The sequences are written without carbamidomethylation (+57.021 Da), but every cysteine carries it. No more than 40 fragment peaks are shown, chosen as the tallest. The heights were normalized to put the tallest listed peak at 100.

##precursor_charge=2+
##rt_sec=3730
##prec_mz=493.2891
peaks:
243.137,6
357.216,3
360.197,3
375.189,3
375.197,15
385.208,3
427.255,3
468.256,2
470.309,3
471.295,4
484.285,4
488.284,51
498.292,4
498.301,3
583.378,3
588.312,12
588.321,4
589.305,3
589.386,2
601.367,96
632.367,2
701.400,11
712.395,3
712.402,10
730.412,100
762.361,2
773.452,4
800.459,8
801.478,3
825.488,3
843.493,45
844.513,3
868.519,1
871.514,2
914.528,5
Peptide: AALELLEAR
Reliability: secure
Mods: none
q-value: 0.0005
Measured neutral mass: 984.564 Da
Order not shown by the fragments: E7-R9
Fragment annotation: 357.216 -> a4, 375.197 -> y3, 385.208 -> b4, 427.255 -> internal ALEL, 484.285 -> precursor-H2O++, 488.284 -> y4, 498.292 -> b5, 601.367 -> y5, 712.402 -> y6-H2O, 730.412 -> y6, 825.488 -> y7-H2O, 843.493 -> y7, 914.528 -> y8

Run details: Protease for the digest: trypsin. Data acquired on timsTOF HT.